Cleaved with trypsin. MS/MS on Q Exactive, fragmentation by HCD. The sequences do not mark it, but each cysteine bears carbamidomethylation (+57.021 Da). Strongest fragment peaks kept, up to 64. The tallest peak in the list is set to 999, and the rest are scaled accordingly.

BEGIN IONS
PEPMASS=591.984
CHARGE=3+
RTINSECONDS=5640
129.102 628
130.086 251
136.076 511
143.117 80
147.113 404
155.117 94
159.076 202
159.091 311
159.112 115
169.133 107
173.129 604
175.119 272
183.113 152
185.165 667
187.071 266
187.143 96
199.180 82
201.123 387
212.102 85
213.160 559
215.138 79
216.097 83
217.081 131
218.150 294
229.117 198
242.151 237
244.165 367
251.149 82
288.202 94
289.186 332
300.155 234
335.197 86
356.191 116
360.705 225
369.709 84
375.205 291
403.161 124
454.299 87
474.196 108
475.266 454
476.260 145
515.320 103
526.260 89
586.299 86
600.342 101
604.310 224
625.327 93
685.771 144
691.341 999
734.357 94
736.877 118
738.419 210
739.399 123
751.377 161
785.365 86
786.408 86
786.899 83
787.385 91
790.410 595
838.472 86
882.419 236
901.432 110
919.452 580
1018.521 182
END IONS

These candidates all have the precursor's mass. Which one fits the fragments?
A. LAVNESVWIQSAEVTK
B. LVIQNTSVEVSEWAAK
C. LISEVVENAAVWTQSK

Selected: B, LVIQNTSVEVSEWAAK. The b and y ion matches total 1 for A, 11 for B and 1 for C.

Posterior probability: 0.99
Peak identities: y6 (691.341), a2 (185.165), y1-H2O (129.102), y7 (790.410), y8 (919.452), b2 (213.160), y4 (475.266), y1 (147.113), y2-NH3 (201.123), y3 (289.186), W immonium (159.091), y2 (218.150), y1-NH3 (130.086), internal IQ (242.151), y5 (604.310), b7-H2O (738.419), internal VE (229.117), y9 (1018.521), internal SE (217.081), internal SEW (403.161), b7-NH3 (739.399), internal IQN (356.191), internal SEWA (474.196), b4 (454.299), b8-NH3 (838.472), internal NT (216.097)